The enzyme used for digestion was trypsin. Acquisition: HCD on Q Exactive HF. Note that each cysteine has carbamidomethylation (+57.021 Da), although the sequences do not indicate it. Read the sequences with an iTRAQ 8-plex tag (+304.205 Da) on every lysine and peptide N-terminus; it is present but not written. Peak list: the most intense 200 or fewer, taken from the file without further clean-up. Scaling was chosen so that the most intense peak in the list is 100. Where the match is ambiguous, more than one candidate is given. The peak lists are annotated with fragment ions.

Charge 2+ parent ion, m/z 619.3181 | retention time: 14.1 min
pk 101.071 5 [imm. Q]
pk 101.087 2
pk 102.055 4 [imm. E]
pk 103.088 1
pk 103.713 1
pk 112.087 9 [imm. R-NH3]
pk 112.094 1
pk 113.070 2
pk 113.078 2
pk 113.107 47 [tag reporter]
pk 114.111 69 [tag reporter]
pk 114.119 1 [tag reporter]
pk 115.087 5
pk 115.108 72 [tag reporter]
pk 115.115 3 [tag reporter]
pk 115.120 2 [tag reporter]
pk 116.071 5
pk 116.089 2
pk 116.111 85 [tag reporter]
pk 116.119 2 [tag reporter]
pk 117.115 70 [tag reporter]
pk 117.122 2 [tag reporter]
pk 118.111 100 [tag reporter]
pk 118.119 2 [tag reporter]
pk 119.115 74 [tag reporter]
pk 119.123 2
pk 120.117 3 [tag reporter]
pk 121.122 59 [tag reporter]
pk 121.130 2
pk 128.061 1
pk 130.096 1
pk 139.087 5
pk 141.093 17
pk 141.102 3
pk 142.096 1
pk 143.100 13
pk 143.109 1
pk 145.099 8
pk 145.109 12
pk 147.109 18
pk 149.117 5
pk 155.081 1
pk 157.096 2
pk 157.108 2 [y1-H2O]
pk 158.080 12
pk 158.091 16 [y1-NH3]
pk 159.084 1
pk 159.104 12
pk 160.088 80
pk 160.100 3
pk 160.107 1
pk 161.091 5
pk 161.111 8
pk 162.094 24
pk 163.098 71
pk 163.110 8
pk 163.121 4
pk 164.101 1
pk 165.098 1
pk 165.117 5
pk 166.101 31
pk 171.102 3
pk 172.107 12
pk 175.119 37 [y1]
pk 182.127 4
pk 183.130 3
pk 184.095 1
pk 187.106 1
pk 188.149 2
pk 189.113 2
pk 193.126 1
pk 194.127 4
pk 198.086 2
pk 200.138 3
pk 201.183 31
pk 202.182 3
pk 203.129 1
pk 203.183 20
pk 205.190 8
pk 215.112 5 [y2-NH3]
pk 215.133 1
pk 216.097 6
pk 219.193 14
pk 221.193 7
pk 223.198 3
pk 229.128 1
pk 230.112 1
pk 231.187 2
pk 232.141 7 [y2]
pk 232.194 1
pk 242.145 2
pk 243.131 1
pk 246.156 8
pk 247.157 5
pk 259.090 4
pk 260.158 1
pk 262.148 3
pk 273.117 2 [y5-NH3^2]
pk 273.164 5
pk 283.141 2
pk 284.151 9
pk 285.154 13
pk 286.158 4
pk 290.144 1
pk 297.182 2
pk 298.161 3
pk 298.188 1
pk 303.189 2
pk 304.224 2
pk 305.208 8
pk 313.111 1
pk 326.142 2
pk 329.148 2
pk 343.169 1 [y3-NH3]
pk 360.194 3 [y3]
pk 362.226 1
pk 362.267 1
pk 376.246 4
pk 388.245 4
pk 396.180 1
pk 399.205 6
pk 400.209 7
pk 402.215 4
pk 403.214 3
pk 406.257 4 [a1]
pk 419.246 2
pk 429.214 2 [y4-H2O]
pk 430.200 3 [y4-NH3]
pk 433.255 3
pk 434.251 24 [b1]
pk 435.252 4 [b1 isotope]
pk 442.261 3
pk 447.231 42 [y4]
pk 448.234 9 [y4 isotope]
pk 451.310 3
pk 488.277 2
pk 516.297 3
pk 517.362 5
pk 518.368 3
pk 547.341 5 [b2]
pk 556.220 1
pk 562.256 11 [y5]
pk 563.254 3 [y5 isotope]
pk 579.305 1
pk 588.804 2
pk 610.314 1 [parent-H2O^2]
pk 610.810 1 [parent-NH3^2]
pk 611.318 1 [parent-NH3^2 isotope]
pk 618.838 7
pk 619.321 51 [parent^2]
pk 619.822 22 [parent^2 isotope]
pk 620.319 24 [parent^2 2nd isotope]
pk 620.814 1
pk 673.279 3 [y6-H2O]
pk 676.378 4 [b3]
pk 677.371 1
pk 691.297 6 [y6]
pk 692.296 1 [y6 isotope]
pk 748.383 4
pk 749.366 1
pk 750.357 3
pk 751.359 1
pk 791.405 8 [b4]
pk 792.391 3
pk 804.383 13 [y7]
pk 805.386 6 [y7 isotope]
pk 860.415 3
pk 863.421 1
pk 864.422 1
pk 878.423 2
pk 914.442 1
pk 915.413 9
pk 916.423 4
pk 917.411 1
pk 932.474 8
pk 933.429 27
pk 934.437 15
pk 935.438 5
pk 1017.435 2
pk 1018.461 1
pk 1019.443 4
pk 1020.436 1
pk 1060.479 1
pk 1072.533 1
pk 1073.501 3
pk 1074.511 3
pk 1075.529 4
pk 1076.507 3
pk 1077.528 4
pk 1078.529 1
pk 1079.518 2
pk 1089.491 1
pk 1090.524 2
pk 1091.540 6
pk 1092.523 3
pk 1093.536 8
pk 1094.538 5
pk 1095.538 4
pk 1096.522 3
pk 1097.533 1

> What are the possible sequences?
ELEDSQGR 0.99

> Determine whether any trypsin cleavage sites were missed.
Zero.

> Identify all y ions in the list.
y1, y2, y3, y4, y5, y6 and y7.

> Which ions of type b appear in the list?
b1, b2, b3 and b4.

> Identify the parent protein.
Uncharacterized protein (MAE_49110, B0JVZ0), residues 84 to 91.